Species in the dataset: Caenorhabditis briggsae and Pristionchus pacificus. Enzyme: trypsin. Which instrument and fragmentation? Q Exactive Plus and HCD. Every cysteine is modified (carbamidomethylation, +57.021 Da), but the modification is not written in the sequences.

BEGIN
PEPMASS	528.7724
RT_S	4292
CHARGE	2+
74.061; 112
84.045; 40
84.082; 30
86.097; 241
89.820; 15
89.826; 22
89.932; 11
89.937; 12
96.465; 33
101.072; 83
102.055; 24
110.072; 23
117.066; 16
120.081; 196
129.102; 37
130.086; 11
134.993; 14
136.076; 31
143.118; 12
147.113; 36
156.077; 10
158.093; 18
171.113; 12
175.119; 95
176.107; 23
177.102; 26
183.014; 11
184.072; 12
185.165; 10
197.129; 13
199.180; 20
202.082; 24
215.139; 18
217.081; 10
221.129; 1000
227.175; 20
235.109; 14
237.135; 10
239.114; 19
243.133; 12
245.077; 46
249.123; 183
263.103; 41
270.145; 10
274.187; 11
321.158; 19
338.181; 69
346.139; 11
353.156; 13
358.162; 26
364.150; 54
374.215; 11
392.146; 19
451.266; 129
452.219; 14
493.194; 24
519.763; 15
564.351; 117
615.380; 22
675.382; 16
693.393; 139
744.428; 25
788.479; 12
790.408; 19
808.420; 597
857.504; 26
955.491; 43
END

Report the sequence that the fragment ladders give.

For precursor m/z 528.7724 and charge 2+: neutral mass 1055.530 Da.

From the C-terminus, the y series, with water plus one proton (19.018) as its origin:
y1 175.119: +156.101 = R
y2 338.181: +163.062 = Y
y3 451.266: +113.085 = L/I
y4 564.351: +113.085 = L/I
y5 693.393: +129.042 = E
y6 808.420: +115.027 = D
y7 955.491: +147.071 = F
Beyond the last y ion, up to the whole peptide (MH+): 101.05 = T

b ladder as read from the N-terminus, with a proton (1.007) as the base:
b2 249.123: +248.116 = perhaps F + T (order unknown)
b3 364.150: +115.027 = D
b4 493.194: +129.044 = E

Assigned peptide TFDEIIYR, theoretical mass 1055.529 Da. The mass differences alone cannot distinguish L from I.

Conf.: 99%
Peak labels: 74.061 a1, 84.045 E-H2O immonium, 86.097 L/I immonium, 102.055 E immonium, 120.081 F immonium, 136.076 Y immonium, 158.093 y1-NH3, 175.119 y1, 199.180 internal II-CO, 215.139 internal EI-CO, 217.081 internal DE-CO, 221.129 a2, 227.175 internal II, 235.109 internal FD-CO, 243.133 internal EI, 245.077 internal DE, 249.123 b2, 263.103 internal FD, 321.158 y2-NH3, 338.181 y2, 346.139 b3-H2O, 358.162 internal DEI, 364.150 b3, 392.146 internal FDE, 451.266 y3, 493.194 b4, 519.763 prec-H2O 2+, 564.351 y4, 675.382 y5-H2O, 693.393 y5, 790.408 y6-H2O, 808.420 y6, 955.491 y7